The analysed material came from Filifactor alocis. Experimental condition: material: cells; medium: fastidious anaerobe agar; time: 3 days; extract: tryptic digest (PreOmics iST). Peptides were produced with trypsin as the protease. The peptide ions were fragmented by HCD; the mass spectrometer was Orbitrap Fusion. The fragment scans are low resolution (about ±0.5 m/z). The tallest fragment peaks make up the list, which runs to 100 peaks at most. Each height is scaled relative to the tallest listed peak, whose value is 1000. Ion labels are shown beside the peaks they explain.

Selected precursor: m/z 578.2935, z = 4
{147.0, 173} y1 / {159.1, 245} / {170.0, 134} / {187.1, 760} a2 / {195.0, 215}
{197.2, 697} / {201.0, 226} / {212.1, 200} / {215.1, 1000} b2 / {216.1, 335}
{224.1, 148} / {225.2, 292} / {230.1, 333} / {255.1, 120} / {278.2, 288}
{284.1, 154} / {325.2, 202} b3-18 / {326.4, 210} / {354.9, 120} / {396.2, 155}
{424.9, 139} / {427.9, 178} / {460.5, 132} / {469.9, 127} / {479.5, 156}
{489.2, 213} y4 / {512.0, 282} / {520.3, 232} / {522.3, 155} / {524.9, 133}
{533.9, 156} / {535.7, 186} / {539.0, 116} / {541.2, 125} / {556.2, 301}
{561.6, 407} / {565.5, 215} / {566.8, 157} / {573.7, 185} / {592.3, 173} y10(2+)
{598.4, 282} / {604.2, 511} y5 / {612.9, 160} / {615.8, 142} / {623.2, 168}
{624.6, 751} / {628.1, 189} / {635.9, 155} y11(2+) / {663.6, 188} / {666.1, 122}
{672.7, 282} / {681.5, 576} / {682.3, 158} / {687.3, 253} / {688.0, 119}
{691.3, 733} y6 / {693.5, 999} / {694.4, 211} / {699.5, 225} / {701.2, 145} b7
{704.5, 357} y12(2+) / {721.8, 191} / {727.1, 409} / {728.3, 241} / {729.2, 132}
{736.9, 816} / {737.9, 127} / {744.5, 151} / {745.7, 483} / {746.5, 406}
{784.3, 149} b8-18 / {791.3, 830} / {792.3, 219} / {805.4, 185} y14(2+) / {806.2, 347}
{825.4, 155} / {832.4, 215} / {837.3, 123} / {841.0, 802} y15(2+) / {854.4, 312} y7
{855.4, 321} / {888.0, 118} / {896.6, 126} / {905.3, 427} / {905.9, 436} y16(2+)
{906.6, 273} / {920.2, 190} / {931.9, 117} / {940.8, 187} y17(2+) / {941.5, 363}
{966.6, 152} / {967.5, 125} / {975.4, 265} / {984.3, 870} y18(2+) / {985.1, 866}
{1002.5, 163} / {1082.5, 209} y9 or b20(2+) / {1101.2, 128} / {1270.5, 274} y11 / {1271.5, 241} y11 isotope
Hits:
1. ITQSAEATTHSTDLYSDTLKK (prob. 99%)
Formula: C98H160N26O38
Calculated monoisotopic mass: 2309.1387 Da
Precursor error: +2.7 ppm
Intensity explained: 28%
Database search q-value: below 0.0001
Source protein: 2,4-diaminopentanoate dehydrogenase C-terminal domain-containing protein (HMPREF0389_01077, D6GQV1)
Residues: 230-250
Taxon: Filifactor alocis